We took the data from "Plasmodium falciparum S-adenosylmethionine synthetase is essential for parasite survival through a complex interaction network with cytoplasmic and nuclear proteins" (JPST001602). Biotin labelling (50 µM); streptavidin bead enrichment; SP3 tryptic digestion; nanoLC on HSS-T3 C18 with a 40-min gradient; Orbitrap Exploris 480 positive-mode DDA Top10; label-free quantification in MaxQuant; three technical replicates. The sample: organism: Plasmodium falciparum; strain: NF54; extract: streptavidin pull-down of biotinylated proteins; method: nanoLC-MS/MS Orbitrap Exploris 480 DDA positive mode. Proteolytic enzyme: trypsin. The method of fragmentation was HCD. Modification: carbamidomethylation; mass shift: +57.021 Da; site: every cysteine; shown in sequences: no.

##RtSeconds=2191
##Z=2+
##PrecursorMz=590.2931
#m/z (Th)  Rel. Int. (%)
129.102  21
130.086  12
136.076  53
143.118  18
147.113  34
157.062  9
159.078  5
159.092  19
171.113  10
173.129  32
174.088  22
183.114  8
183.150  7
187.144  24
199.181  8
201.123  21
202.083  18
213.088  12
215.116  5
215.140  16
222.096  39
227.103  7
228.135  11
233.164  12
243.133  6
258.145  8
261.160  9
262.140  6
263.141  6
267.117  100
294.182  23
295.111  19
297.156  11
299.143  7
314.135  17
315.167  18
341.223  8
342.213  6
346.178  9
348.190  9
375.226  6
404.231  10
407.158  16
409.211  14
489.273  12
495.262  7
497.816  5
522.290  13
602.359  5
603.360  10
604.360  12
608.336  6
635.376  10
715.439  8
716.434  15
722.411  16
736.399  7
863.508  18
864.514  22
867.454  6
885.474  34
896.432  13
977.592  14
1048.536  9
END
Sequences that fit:
* MYYSILDFK: confident
Modified residues: none
Formula: C57H82N10O15S
Theoretical neutral mass: 1178.5682 Da
Matched intensity: 39%
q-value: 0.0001
Residues whose order the peaks leave open: none
Explained peaks: y1+ (147.11); y2+ (294.18); y3+ (409.21); y4+ (522.29); y5+ (635.38); y6+ (722.41); y7+ (885.47); y8+ (1048.54); b2+ (295.11); y1-H2O+ (129.10); y1-NH3+ (130.09); y7-H2O+ (867.45); a2+ (267.12); internal ILDF (489.27); Imm-Y (136.08)